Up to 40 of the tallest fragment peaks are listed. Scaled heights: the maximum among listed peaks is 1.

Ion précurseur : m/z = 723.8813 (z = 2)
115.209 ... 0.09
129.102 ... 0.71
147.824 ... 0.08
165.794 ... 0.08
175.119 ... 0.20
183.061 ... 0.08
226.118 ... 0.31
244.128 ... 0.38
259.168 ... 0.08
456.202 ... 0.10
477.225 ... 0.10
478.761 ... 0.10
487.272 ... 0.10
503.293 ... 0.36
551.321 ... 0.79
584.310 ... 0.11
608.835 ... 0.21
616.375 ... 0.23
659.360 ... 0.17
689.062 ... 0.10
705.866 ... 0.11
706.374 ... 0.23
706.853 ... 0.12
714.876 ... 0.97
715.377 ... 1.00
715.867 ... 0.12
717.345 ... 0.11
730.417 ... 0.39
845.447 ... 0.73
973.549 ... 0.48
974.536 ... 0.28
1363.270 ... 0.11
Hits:
- ETDKKDNLGSLAR (99%)
PTMs: none
Molecular formula: C59H103N19O23
Mass error: +0.4 ppm
Matched intensity: 71%
Cleavages seen: 9 of 12
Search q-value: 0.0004
Neutral mass: 1445.748 Da
Order not fixed by the main ion series: G9-A12
Peak identities:
precursor-NH3++: 715.377
precursor-H2O++: 714.876
y10++: 551.321
y8: 845.447
y9: 973.549
y7: 730.417
internal-DK: 244.128
y5: 503.293
y6: 616.375
y11++: 608.835
y1: 175.119
y12++: 659.360
b6: 717.345
b5-H2O: 584.310
y9++: 487.272
y9-NH3++: 478.761
b4-H2O: 456.202

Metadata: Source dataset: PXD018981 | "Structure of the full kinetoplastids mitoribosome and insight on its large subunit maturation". The study's record names Leishmania tarentolae and Trypanosoma cruzi cruzi. The sample was digested using trypsin. Analysis was carried out on Q Exactive.